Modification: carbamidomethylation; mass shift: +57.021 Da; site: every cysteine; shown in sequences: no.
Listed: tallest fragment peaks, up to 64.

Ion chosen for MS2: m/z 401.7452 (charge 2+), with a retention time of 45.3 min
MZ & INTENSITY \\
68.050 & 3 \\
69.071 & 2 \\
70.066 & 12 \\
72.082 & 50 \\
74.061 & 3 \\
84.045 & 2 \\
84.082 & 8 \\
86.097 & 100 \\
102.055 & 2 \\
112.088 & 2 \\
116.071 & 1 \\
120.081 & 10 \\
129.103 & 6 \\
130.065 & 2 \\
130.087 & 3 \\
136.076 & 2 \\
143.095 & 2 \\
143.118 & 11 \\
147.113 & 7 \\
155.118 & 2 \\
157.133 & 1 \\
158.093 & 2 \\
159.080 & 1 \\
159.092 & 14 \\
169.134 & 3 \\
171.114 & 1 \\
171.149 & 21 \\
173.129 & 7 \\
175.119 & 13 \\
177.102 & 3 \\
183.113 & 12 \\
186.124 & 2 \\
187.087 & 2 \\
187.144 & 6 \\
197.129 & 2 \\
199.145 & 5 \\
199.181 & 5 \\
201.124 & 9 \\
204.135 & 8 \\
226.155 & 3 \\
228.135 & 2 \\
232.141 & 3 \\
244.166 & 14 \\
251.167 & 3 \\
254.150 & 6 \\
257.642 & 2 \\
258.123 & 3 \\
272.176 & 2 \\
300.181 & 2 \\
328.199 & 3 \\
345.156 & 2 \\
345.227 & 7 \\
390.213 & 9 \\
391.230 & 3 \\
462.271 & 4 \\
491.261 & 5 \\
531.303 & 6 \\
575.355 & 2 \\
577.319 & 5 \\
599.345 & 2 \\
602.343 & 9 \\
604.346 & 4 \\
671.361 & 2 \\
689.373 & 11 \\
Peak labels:
- 86.097: imm L/I
- 72.082: imm V
- 171.149: a2
- 159.092: imm W
- 390.213: y3
- 84.082: imm K-NH3
- 204.135: y2
- 147.113: y1
- 129.103: y1-H2O
- 491.261: y4
- 199.145: b2
- 604.346: y5
- 130.087: y1-NH3
- 74.061: imm T
- 345.156: int. TWG
- 186.124: y2-H2O
Leading candidate: VVLTWGK
Conf.: confident, 98%
Formula: C39H63N9O9; Calculated monoisotopic mass: 801.4749 Da; Explained intensity: 53%; Cleavages seen: 5 of 6; Order not fixed by the main ion series: none

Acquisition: Digestion of the proteins employed trypsin. The measurements used Q Exactive as the mass spectrometer and HCD for fragmentation.